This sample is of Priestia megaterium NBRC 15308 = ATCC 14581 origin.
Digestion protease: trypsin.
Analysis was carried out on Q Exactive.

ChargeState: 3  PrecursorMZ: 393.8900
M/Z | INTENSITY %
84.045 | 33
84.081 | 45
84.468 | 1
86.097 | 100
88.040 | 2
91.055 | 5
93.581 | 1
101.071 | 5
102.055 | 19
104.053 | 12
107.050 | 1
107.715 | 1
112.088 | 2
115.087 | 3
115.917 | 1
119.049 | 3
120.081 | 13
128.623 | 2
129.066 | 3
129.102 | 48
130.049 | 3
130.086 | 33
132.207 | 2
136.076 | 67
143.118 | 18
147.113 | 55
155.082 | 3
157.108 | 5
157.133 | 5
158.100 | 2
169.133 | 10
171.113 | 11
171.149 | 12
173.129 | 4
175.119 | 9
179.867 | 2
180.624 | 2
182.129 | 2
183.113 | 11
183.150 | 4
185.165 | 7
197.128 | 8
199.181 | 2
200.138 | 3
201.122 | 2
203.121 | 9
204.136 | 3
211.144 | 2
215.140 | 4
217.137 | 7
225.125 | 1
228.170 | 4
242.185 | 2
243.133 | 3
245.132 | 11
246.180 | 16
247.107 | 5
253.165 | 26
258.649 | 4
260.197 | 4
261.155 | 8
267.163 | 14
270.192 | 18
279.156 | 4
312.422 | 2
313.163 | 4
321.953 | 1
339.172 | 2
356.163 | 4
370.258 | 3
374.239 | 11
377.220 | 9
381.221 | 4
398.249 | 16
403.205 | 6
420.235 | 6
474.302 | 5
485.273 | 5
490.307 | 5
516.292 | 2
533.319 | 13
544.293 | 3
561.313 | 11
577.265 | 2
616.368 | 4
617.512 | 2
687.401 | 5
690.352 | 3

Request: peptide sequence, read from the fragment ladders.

The precursor, m/z 393.8900 with charge state 3+, has neutral mass 1178.648 Da.

y series, C-terminal residue first, counted from water plus a proton (19.018):
y1 147.113: +128.095 = K
y2 246.180: +99.067 = V
y3 377.220: +131.040 = M
y4 490.307: +113.087 = L/I
Last y -> MH+ (whole peptide): 689.35 = a gap, not read here

b ladder (N-terminus first), start = proton (1.007):
b2 270.192: +269.185 = possibly L/I + R (order not shown)
b3 398.249: +128.057 = Q
b4 561.313: +163.064 = Y
b5 690.352: +129.039 = E

Reading, N- to C-terminus: (269.185 Da)QYELMVK (unresolved stretches are given as masses). Each L may be isoleucine.

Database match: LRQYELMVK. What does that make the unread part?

LR weighs 269.185, for the gap of 269.185.
Its calculated mass is 1178.648 Da, and the precursor gives 1178.648.

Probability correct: 0.99
Annotation: imm L/I 86.10, imm Y 136.08, y1 147.11, y1-H2O 129.10, imm K-NH3 84.08, imm E-H2O 84.05, y1-NH3 130.09, b2-NH3 253.17, imm E 102.06, b2 270.19, b3 398.25, y2 246.18, a4 533.32, imm M 104.05, b4 561.31, LM internal 245.13, y3 377.22, LM-CO internal 217.14, y4 490.31, imm Q 101.07, EL-CO internal 215.14, b3-NH3 381.22, y2-H2O 228.17, a3 370.26, b5 690.35, EL internal 243.13, b4-NH3 544.29, imm R-NH3 112.09, EL-H2O internal 225.13